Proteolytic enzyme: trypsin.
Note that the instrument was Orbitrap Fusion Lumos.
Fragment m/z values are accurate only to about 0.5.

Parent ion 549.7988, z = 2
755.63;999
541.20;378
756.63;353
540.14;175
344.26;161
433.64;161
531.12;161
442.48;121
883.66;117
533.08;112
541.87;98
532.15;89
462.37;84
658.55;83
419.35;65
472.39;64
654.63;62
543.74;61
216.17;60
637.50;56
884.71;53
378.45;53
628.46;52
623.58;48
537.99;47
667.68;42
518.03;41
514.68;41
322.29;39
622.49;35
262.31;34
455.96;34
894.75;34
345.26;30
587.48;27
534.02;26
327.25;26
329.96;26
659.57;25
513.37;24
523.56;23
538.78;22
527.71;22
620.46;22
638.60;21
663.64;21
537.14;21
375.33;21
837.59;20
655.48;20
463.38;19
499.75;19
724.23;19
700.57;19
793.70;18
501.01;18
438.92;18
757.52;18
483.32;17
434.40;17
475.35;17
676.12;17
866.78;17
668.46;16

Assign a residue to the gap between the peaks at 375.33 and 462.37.
Delta = 87.04; match: serine (S) (residue mass 87.03).

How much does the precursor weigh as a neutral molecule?
1097.583 Da, from (m/z − 1.00728) × 2.

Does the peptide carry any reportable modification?
No reportable modification.

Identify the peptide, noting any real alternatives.
TNQPPVSLSR
ID confidence: 0.99

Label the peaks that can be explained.
262.31 (y_2 +SR) | 375.33 (y_3 +L) | 462.37 (y_4 +S) | 658.55 (y_6 +PV) | 755.63 (y_7 +P) | 883.66 (y_8 +Q) | 442.48 (y_8++) | 216.17 (b_2 +TN) | 344.26 (b_3 +Q) | 637.50 (b_6 +PPV) | 837.59 (b_8 +SL) | 433.64 (y_8-H2O++) | 327.25 (b_3-NH3) | 620.46 (b_6-NH3) | 541.20 (precursor-H2O++) | 463.38 (y_4 isotope) | 638.60 (b_6 isotope) | 659.57 (y_6 isotope) | 756.63 (y_7 isotope) | 884.71 (y_8 isotope)

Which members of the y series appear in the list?
y2, y3, y4, y6, y7 and y8.